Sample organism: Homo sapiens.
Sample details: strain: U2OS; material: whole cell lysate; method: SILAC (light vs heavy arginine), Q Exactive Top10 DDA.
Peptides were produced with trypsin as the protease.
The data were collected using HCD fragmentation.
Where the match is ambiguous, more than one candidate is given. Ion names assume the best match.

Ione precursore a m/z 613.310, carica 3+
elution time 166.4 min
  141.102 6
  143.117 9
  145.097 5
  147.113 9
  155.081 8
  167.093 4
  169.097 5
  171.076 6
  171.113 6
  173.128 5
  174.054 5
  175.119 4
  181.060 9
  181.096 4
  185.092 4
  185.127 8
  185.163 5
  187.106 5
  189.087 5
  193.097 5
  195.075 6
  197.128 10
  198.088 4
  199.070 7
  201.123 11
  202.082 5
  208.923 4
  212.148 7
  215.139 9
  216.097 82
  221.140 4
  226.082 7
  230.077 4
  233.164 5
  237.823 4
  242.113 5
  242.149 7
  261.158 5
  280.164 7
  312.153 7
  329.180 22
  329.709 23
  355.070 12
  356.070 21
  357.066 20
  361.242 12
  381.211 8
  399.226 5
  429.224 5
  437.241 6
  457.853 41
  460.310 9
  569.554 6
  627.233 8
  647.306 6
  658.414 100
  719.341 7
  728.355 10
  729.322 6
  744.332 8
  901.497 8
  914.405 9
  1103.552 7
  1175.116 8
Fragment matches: y1 +K = 147.113, y3 +TI = 361.242, y4 +V = 460.310, y6 +PT = 658.414, y6^2 = 329.709, y8 +N[Deamidated]Q = 901.497, y10 +SD = 1103.552, b2 +SQ = 216.097, b3 +I = 329.180, b2-H2O = 198.088, b2-NH3 = 199.070, b3-NH3 = 312.153, b6-NH3 = 647.306, internal ST-H2O = 171.076, internal TV-CO = 173.128, internal ST = 189.087, internal TI-H2O = 197.128, internal TV = 201.123, internal TI = 215.139, internal IF-CO = 233.164, internal QI = 242.149, internal IF = 261.158, internal PTVT = 399.226
Interpretation: SQIFSTASDN[Deamidated]QPTVTIK [0.55]; SQIFSTASDNQ[Deamidated]PTVTIK [0.40]
Protein: Endoplasmic reticulum chaperone BiP (HSPA5, P11021); Observed mass: 1836.908 Da